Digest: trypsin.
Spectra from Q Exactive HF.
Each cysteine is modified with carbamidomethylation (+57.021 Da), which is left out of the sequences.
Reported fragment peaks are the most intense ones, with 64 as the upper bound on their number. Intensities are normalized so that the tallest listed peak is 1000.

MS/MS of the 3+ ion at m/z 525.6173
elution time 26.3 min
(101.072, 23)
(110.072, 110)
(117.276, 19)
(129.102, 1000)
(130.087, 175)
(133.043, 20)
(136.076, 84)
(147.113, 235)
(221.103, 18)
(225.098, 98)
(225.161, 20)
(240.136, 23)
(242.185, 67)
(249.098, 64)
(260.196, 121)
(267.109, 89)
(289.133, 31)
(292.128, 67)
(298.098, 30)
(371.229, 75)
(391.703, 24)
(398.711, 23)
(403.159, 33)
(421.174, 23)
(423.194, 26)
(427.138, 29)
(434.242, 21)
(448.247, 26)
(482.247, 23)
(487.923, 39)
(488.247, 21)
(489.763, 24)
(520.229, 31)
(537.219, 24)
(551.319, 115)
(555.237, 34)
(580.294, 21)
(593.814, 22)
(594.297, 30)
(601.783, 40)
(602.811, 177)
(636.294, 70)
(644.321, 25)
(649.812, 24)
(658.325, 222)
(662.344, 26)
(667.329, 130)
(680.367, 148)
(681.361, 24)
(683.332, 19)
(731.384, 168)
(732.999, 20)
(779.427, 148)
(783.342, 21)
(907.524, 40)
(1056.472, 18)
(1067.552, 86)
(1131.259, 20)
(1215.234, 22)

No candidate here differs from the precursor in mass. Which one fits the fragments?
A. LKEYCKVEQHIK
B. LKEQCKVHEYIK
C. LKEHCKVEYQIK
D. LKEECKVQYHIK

Candidate C. b and y ions with a match: 8 for A, 8 for B, 16 for C and 8 for D.

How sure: near certain
Interpreted peaks: 101.072 immonium Q, 110.072 immonium H, 129.102 y1-18, 130.087 y1-17, 133.043 immonium C(cam), 136.076 immonium Y, 147.113 y1, 225.161 b2-17, 242.185 b2, 249.098 EH-18 internal, 260.196 y2, 267.109 EH internal, 289.133 CK internal, 292.128 YQ internal, 298.098 HC internal, 371.229 b3, 398.711 b6^2, 403.159 EYQ-18 internal, 421.174 EYQ internal, 427.138 EHC internal, 448.247 b7^2, 487.923 y11^3, 551.319 y4, 555.237 KEHC internal, 593.814 y9-18^2, 594.297 b9^2, 602.811 y9^2, 649.812 b10-17^2, 658.325 b10^2, 662.344 y5-18, 667.329 y10^2, 680.367 y5, 731.384 y11^2, 779.427 y6, 907.524 y7, 1067.552 y8